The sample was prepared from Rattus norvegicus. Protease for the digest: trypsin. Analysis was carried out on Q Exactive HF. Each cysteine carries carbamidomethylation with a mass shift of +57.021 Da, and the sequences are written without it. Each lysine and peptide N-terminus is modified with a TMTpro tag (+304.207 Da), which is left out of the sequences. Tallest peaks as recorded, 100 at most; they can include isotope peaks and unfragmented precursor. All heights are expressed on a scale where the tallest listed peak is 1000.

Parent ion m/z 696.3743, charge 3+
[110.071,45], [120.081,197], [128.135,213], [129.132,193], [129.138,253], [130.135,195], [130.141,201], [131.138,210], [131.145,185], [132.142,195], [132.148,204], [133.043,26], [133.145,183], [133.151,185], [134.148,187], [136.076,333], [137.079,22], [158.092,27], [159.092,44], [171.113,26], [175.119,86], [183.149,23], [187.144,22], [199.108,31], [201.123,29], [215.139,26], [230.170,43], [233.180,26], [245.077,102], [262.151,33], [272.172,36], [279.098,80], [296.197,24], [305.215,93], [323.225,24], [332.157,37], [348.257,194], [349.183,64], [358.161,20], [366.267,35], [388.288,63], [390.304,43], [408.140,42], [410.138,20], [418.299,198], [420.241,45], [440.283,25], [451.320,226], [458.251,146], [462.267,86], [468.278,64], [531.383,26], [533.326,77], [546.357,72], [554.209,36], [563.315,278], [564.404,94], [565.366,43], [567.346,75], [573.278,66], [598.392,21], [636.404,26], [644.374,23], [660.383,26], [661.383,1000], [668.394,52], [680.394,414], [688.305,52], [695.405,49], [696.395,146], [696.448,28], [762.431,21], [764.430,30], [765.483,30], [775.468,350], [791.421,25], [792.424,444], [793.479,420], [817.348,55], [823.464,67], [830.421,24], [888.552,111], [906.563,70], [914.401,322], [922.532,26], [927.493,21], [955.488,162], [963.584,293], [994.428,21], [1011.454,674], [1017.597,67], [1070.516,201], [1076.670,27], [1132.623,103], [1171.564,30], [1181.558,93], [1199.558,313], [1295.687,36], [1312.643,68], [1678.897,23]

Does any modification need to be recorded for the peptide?
No.

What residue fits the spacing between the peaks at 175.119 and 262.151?
Spacing 87.032 -> serine (S), residue mass 87.032.

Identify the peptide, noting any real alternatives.
1) LQDMYDELLVTISSR, confident

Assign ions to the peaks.
175.119 y1 | 262.151 y2 | 349.183 y3 | 462.267 y4 | 563.315 y5 | 775.468 y7 | 888.552 y8 | 1017.597 y9 | 1132.623 y10 | 1295.687 y11 | 418.299 b1 | 546.357 b2 | 661.383 b3 | 792.424 b4 | 955.488 b5 | 1070.516 b6 | 1199.558 b7 | 1312.643 b8 | 158.092 y1-NH3 | 332.157 y3-NH3 | 644.374 y6-H2O | 1181.558 b7-H2O | 390.304 a1 | 764.430 a4 | 927.493 a5 | 1171.564 a7 | 187.144 internal TI-CO | 201.123 internal VT | 215.139 internal TI | 245.077 internal DE | 279.098 internal YD | 358.161 internal DEL | 408.140 internal YDE | 410.138 internal DMY | 136.076 Imm-Y | 305.215 intact tag | 128.135 tag reporter | 129.132 tag reporter | 129.138 tag reporter | 130.135 tag reporter | 130.141 tag reporter | 131.138 tag reporter | 131.145 tag reporter | 132.142 tag reporter | 132.148 tag reporter | 133.145 tag reporter | 133.151 tag reporter | 134.148 tag reporter | 137.079 Imm-Y isotope